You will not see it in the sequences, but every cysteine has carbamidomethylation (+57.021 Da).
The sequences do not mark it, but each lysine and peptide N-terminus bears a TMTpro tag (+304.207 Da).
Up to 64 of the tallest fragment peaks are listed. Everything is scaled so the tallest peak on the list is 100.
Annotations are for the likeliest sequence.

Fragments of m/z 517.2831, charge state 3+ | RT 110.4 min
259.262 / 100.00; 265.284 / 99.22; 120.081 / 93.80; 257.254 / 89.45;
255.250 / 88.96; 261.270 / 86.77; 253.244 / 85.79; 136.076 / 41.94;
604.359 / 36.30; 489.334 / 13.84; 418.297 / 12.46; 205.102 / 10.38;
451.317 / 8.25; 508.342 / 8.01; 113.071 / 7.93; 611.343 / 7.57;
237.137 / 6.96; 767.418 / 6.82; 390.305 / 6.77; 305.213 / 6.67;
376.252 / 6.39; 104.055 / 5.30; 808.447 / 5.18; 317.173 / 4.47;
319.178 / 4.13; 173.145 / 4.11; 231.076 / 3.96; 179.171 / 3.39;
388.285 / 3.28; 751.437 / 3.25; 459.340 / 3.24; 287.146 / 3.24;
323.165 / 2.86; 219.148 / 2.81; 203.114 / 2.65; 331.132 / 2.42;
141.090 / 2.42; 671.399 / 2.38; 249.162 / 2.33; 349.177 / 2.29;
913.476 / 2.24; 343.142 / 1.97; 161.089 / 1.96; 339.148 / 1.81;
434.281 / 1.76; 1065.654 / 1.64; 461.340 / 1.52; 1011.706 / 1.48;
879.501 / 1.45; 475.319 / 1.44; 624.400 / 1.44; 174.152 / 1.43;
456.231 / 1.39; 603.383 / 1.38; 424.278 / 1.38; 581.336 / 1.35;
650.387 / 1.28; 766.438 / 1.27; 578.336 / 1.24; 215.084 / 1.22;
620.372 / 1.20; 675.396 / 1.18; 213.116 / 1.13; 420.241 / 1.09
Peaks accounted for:
y1 +K 451.317
y2 +C 611.343
b1 +I 418.297
b2 +A 489.334
b3 +D 604.359
b4 +F 751.437
b5 +G 808.447
a1 390.305
a2 461.340
Imm-M 104.055
Imm-F 120.081
tag ion 305.213
Peptide: IADFGMCK, 70% / LADFGMCK, 25%
The I/L forms fit the peaks equally well.
Precursor neutral mass: 1548.827 Da

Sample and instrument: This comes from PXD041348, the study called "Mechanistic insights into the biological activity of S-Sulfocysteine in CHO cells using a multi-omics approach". The biological source of the sample is Cricetulus griseus. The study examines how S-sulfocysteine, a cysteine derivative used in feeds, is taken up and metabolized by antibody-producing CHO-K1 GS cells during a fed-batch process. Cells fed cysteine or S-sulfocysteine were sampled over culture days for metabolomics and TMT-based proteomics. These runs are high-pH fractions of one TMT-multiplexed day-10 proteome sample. The sample: run type: fraction series; strain: CHO-K1 GS; material: cells; extract: tryptic peptides, high pH reversed-phase fraction; fraction: fraction 3. Protease used: trypsin. The mass spectrometer used for acquisition was timsTOF Pro.